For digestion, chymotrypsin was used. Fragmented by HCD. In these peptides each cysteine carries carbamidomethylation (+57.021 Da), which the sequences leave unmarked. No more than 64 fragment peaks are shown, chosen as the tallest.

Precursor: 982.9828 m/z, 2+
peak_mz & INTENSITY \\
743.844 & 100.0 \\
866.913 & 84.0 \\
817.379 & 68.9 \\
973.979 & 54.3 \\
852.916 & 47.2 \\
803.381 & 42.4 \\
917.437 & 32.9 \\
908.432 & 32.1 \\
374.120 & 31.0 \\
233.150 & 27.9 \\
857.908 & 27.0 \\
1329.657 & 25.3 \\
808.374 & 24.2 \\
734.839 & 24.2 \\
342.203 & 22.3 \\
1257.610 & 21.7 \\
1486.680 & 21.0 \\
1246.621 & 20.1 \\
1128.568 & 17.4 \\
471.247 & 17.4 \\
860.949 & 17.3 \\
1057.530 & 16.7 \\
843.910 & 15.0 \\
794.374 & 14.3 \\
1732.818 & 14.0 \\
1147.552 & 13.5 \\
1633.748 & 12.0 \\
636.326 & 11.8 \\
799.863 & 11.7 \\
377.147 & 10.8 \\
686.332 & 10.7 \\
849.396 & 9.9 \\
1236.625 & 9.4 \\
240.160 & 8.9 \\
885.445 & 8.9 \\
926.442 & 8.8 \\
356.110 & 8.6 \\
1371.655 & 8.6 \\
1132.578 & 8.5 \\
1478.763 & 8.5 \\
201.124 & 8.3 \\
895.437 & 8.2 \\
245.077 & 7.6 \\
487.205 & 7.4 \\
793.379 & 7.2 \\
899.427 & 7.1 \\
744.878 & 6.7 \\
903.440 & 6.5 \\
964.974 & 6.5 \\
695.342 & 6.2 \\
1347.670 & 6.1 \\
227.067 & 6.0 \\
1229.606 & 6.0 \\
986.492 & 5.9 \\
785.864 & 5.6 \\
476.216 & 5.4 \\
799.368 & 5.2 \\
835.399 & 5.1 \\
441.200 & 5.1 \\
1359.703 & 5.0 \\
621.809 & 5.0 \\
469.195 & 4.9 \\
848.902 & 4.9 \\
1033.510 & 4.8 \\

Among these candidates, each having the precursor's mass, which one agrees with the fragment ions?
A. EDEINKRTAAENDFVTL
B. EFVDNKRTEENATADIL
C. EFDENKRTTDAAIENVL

The peptide is EDEINKRTAAENDFVTL (A).

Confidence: firm
Labelled peaks: 201.124 int(VT) | 227.067 b(2)-H2O+ | 233.150 y(2)+ | 245.077 b(2)+ | 356.110 b(3)-H2O+ | 374.120 b(3)+ | 377.147 int(NDF) | 469.195 b(4)-H2O+ | 476.216 int(NDFV) | 487.205 b(4)+ | 686.332 b(12)++ | 734.839 b(13)-H2O++ | 743.844 b(13)++ | 808.374 b(14)-H2O++ | 817.379 b(14)++ | 857.908 b(15)-H2O++ | 860.949 y(15)++ | 866.913 b(15)++ | 885.445 b(7)+ | 908.432 y(8)+ | 917.437 b(16)++ | 973.979 precursor-H2O++ | 986.492 b(8)+ | 1057.530 b(9)+ | 1128.568 b(10)+ | 1236.625 y(11)+ | 1257.610 b(11)+ | 1371.655 b(12)+ | 1478.763 y(13)+ | 1486.680 b(13)+ | 1633.748 b(14)+ | 1732.818 b(15)+